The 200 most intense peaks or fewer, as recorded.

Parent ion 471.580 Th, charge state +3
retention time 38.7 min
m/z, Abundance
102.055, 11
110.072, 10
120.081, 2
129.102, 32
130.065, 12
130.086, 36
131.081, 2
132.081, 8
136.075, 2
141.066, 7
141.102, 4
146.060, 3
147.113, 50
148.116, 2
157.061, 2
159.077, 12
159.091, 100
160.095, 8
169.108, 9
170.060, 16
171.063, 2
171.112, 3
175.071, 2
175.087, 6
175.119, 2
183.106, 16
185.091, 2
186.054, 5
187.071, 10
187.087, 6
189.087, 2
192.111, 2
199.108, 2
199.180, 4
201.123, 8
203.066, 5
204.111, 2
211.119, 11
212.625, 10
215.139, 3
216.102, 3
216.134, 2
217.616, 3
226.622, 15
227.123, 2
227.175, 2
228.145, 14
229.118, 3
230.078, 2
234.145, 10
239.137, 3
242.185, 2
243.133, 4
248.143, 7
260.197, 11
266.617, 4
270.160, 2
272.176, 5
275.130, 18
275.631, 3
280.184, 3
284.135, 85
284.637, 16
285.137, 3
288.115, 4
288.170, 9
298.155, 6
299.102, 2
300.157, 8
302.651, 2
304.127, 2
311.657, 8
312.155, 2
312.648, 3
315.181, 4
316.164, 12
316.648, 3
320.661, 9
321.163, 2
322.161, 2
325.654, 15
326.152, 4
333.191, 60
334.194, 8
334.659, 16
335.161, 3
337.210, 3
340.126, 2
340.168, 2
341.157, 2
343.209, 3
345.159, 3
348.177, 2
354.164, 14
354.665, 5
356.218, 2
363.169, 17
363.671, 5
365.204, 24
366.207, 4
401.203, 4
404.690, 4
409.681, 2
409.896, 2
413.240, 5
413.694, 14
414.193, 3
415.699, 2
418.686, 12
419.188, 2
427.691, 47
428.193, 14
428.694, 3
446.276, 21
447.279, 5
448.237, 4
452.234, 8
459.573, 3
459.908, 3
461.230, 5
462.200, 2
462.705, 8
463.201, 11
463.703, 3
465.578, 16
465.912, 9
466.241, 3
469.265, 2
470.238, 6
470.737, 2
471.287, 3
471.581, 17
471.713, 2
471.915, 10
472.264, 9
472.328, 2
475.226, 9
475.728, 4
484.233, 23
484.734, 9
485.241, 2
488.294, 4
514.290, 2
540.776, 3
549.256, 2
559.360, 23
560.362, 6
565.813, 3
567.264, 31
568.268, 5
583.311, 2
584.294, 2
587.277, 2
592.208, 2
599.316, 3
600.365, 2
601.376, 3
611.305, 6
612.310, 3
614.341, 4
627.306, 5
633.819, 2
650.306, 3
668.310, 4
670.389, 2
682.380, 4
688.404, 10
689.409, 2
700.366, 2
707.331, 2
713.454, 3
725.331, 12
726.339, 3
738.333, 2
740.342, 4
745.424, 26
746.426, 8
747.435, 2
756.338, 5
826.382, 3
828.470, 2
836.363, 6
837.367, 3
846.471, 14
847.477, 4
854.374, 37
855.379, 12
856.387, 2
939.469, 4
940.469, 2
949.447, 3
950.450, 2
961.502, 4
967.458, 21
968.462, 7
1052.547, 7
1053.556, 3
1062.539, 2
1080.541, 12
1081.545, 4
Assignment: ARHSDTGELLWK
How sure: 99%
Intensity explained: 75%
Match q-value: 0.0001
Neutral mass: 1411.718 Da
Interpreted peaks:
m/z 147.113: y1+ +K
m/z 333.191: y2+ +W
m/z 446.276: y3+ +L
m/z 559.360: y4+ +L
m/z 280.184: y4++
m/z 688.404: y5+ +E
m/z 745.424: y6+ +G
m/z 846.471: y7+ +T
m/z 961.502: y8+ +D
m/z 228.145: b2+ +AR
m/z 365.204: b3+ +H
m/z 183.106: b3++
m/z 452.234: b4+ +S
m/z 226.622: b4++
m/z 567.264: b5+ +D
m/z 284.135: b5++
m/z 668.310: b6+ +T
m/z 334.659: b6++
m/z 725.331: b7+ +G
m/z 363.169: b7++
m/z 854.374: b8+ +E
m/z 427.691: b8++
m/z 967.458: b9+ +L
m/z 484.233: b9++
m/z 1080.541: b10+ +L
m/z 540.776: b10++
m/z 633.819: b11++ +W
m/z 129.102: y1-H2O+
m/z 130.086: y1-NH3+
m/z 315.181: y2-H2O+
m/z 316.164: y2-NH3+
m/z 670.389: y5-H2O+
m/z 584.294: y10-H2O++
m/z 211.119: b2-NH3+
m/z 348.177: b3-NH3+
m/z 217.616: b4-H2O++
m/z 549.256: b5-H2O+
m/z 275.130: b5-H2O++
m/z 650.306: b6-H2O+
m/z 325.654: b6-H2O++
m/z 354.164: b7-H2O++
m/z 836.363: b8-H2O+
m/z 418.686: b8-H2O++
m/z 949.447: b9-H2O+
m/z 475.226: b9-H2O++
m/z 1062.539: b10-H2O+
m/z 337.210: a3+
m/z 826.382: a8+
m/z 939.469: a9+
m/z 1052.547: a10+
m/z 465.578: precursor-H2O+++
m/z 471.581: precursor+++
m/z 131.081: internal TG-CO
m/z 141.066: internal TG-H2O
m/z 159.077: internal TG
m/z 175.071: internal SD-CO
m/z 187.071: internal GE
m/z 199.180: internal LL-CO
m/z 203.066: internal SD
m/z 227.175: internal LL
m/z 300.157: internal GEL
m/z 340.126: internal HSD
m/z 401.203: internal TGEL
m/z 413.240: internal GELL
m/z 102.055: Imm-E
m/z 110.072: Imm-H
m/z 159.091: Imm-W
m/z 148.116: y1+ M+1
m/z 160.095: Imm-W M+1
m/z 227.123: b4++ M+1
m/z 275.631: b5-H2O++ M+1
m/z 284.637: b5++ M+1
m/z 285.137: b5++ M+2
m/z 326.152: b6-H2O++ M+1
m/z 334.194: y2+ M+1
m/z 335.161: b6++ M+1
m/z 354.665: b7-H2O++ M+1
m/z 363.671: b7++ M+1
m/z 366.207: b3+ M+1
m/z 419.188: b8-H2O++ M+1
m/z 428.193: b8++ M+1
m/z 428.694: b8++ M+2
m/z 447.279: y3+ M+1
m/z 465.912: precursor-H2O+++ M+1
m/z 471.915: precursor+++ M+1
m/z 475.728: b9-H2O++ M+1
m/z 484.734: b9++ M+1
m/z 560.362: y4+ M+1
m/z 568.268: b5+ M+1
m/z 689.409: y5+ M+1
m/z 726.339: b7+ M+1
m/z 746.426: y6+ M+1
m/z 747.435: y6+ M+2
m/z 837.367: b8-H2O+ M+1
m/z 847.477: y7+ M+1
m/z 855.379: b8+ M+1
m/z 856.387: b8+ M+2
m/z 940.469: a9+ M+1
m/z 950.450: b9-H2O+ M+1
m/z 968.462: b9+ M+1
m/z 1053.556: a10+ M+1
m/z 1081.545: b10+ M+1
Another precursor seems to contribute: ELLEDPAR, 2+, precursor 471.75. Ions: y1+ 175.119, b2+ 243.133, y3+ 343.209, b3+ 356.218, y5+ 587.277, y6+ 700.366

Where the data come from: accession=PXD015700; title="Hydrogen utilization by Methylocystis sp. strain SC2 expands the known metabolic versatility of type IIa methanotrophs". The biological material was derived from Methylocystis hydrogenophila. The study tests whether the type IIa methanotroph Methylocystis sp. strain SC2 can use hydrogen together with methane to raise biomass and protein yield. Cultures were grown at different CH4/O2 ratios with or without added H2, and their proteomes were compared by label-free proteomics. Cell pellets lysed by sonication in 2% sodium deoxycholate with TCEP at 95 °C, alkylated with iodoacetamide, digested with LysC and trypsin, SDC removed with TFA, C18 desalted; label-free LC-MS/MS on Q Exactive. Sample details: strain: SC2; material: cells. The peptides come from proteins digested with trypsin. The mass spectrometer was Q Exactive.